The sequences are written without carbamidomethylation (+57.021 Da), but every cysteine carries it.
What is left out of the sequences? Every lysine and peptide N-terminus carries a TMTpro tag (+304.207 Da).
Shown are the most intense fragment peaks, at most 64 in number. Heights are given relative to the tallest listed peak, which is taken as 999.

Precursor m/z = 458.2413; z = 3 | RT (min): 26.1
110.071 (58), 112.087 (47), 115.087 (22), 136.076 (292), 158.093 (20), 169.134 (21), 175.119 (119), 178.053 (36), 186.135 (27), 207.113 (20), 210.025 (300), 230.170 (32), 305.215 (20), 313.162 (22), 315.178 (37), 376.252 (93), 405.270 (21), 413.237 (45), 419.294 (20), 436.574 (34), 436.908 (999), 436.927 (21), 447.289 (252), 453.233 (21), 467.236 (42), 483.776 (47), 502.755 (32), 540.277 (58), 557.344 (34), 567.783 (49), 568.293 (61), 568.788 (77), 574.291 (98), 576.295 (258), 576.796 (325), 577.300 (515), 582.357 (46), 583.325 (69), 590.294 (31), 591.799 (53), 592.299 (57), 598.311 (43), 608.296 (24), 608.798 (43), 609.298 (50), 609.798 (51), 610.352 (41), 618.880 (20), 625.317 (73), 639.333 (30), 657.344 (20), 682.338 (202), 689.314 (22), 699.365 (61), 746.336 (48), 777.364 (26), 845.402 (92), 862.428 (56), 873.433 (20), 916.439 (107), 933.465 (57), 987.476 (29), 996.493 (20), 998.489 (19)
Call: AAYGGGGRGM(+15.99)R
Conf.: 99%
Calculated mass: 1371.7002 Da
Error: +1.4 ppm
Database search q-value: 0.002
Precursor neutral mass: 1371.702 Da
Peaks accounted for:
| m/z | ion |
|---|---|
| 112.087 | immonium R-NH3 |
| 136.076 | immonium Y |
| 158.093 | y1-NH3 |
| 175.119 | y1 |
| 305.215 | intact tag |
| 315.178 | y3-CH4SO |
| 376.252 | b1 |
| 419.294 | a2 |
| 436.908 | precursor-CH4SO^3 |
| 447.289 | b2 |
| 582.357 | a3 |
| 592.299 | y5 |
| 610.352 | b3 |
| 689.314 | y7-NH3 |
| 699.365 | y8-CH4SO |
| 746.336 | y8-NH3 |
| 862.428 | y9-CH4SO |
| 933.465 | y10-CH4SO |

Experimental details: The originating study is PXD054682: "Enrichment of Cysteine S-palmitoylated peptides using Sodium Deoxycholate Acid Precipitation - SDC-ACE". The study covers Acyrthosiphon pisum and Mus musculus. Recorded for this sample: material: tissue membrane protein fraction (pooled TMT mix of six tissues); tmt channels: kidney, heart, brain, liver, brown adipose tissue, white adipose tissue (2 replicates each), tissue mixture; extract: SDC-ACE enriched de-palmitoylated peptides; method: TMTpro labelling, high pH RP fractionation, Orbitrap Exploris 480, HCD; fraction: high pH fraction 05. Proteolysis: trypsin. Note that fragmentation was by HCD.